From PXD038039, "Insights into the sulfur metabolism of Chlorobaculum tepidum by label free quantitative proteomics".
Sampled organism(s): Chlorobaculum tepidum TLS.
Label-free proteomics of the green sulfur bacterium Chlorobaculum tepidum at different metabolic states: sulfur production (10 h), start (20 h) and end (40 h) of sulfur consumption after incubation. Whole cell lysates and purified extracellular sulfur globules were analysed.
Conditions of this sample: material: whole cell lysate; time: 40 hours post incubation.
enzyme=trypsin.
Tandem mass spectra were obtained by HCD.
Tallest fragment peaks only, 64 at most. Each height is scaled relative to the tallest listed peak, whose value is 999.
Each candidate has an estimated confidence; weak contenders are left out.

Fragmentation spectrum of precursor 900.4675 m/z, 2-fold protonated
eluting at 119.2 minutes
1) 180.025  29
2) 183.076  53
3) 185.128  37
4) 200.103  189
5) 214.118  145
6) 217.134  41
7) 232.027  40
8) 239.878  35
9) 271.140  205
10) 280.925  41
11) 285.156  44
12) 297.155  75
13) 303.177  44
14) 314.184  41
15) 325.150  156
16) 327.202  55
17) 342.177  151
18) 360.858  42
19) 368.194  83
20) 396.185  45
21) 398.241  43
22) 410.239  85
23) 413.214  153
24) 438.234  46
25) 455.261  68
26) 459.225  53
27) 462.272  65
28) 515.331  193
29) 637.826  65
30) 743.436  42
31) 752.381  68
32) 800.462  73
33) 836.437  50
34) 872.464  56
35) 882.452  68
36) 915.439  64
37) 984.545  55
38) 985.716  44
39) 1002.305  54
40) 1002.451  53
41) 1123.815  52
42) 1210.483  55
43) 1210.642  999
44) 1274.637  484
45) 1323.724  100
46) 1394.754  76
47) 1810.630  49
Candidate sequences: {"AQAAAIPEM(ox)TGLDLVQR": 0.99}
Modified residues: oxidation on M9
Molecular formula: C76H130N22O26S
Share of listed intensity explained: 71%
Bonds covered: 9 of 16
Protein: Carbamoyl phosphate synthase small chain (carA, Q8KGA2)
Species: Chlorobaculum tepidum
Observed mass: 1798.920 Da
Order not shown by the fragments: A1-Q2, P7-T10, L12-D13, L14-V15, Q16-R17
Assigned peaks:
ion	m/z
y2	303.177
y4	515.331
y6	743.436
y7	800.462
y11	1274.637
y11++	637.826
b2	200.103
b3	271.140
b4	342.177
b5	413.214
y9-CH4SO	984.545
y11-CH4SO	1210.642
y12-CH4SO	1323.724
y13-CH4SO	1394.754
b2-NH3	183.076
b4-NH3	325.150
b5-NH3	396.185
a4	314.184
int(AI)	185.128
int(AAA)	214.118
int(AAAI)	327.202